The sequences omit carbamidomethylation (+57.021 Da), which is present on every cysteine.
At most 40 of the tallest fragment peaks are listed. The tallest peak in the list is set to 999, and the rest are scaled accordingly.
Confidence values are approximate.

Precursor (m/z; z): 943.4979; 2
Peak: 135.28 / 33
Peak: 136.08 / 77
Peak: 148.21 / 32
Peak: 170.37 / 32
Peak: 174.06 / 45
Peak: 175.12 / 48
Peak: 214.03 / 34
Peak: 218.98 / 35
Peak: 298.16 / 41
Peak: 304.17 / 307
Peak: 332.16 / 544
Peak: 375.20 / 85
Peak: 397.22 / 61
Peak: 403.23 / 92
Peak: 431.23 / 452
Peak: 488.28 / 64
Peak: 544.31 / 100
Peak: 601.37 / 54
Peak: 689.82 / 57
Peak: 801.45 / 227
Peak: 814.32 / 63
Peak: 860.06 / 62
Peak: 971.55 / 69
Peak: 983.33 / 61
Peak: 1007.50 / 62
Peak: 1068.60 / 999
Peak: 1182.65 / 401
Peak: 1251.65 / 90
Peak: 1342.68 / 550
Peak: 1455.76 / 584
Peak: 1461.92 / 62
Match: W(diox)LVLCNPGLAEIIAER - very likely, 90%
Molecular formula: C84H136N22O25S; Error: +2.4 ppm; Explained intensity: 84%; Protein's organism: Oryctolagus cuniculus; Precursor neutral mass: 1884.981 Da; Stretches of unproven order: W1-L2, G8-L9, A10-E11
Ion assignments: y1 +R = 175.12, y2 +E = 304.17, y3 +A = 375.20, y4 +I = 488.28, y5 +I = 601.37, y7 +AE = 801.45, y9 +GL = 971.55, y10 +P = 1068.60, y11 +N = 1182.65, y12 +C = 1342.68, y13 +L = 1455.76, b2 +W(diox)L = 332.16, b3 +V = 431.23, b4 +L = 544.31, a3 = 403.23

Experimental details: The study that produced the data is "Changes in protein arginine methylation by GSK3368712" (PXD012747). The biological material was derived from Homo sapiens. Digestion: trypsin. Precursor fragmentation: HCD.